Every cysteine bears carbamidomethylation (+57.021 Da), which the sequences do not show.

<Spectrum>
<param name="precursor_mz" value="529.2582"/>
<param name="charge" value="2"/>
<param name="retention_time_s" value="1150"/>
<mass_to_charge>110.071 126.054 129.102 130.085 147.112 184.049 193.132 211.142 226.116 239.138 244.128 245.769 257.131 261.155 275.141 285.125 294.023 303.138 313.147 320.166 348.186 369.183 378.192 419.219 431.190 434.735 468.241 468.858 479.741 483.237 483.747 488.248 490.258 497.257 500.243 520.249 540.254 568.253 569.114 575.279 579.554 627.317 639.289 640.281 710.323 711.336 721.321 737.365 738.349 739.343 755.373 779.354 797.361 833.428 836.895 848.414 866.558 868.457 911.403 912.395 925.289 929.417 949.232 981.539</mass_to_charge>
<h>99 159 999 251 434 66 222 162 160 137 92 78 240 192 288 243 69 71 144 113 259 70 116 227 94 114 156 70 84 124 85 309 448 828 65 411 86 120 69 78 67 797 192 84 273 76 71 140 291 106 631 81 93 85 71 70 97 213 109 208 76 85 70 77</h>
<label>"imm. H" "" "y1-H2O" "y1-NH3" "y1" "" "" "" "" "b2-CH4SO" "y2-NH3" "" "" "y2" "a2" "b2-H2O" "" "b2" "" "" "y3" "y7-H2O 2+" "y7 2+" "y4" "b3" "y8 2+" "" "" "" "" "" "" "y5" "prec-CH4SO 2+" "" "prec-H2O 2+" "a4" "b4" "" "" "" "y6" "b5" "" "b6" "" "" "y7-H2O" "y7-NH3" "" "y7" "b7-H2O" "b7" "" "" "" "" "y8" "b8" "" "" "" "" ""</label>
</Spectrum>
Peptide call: [Acetyl]-M[Oxidation]LQHAASNK
Match probability: 0.99
Calculated mass: 1056.5022 Da
Precursor mass error: -0.4 ppm
Protein match: Ras GTPase-activating-like protein IQGAP1 (IQGAP1, P46940)
Organism: Homo sapiens

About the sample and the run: Sample: Homo sapiens. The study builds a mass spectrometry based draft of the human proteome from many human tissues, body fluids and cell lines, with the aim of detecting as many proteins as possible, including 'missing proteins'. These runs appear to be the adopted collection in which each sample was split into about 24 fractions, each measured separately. Peptides were produced with trypsin as the protease. Fragmentation by HCD.